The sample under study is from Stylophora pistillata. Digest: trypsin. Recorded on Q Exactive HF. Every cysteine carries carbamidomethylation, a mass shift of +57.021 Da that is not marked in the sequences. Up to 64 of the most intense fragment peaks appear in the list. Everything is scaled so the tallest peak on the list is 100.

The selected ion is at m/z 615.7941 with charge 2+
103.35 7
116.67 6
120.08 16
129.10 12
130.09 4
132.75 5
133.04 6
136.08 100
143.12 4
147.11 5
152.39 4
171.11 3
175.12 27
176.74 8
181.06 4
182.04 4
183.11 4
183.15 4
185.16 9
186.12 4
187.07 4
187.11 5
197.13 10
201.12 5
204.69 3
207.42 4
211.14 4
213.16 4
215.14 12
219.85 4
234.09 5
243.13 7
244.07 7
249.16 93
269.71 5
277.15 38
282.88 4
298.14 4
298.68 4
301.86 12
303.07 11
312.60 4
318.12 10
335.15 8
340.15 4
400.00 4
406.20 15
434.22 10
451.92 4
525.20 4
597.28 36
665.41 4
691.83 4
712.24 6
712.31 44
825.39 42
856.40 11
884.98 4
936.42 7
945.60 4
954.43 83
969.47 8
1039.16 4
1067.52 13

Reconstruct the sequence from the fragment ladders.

The 2+ precursor ion, m/z 615.7941, has neutral mass 1229.574 Da.

y ladder (C-terminus first), start = water + proton (19.018):
y1 175.12: +156.10 = R
y2 335.15: +160.03 = C(+57.02)
y3 434.22: +99.07 = V
y4 597.28: +163.06 = Y
y5 712.31: +115.03 = D
y6 825.39: +113.08 = L/I
y7 954.43: +129.04 = E
y8 1067.52: +113.09 = L/I
Spacing between the final y ion and MH+: 163.06 = Y

b series (read from the N-terminus; start 1.007, a proton):
b2 277.15: +276.14 = a mass that would fit L/I + Y
b3 406.20: +129.05 = E

The peptide matched here is YLEIDYVCR; its mass is calculated as 1229.575 Da. The masses do not tell L from I, so that choice is not read from the ladders.

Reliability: 99%
Ion assignments: C(cam) immonium (133.04), Y immonium (136.08), y1 (175.12), internal LE-CO (215.14), internal LE (243.13), a2 (249.16), b2 (277.15), y2-NH3 (318.12), y2 (335.15), b3 (406.20), y3 (434.22), y4 (597.28), y5 (712.31), y6 (825.39), y7-H2O (936.42), y7 (954.43), y8 (1067.52)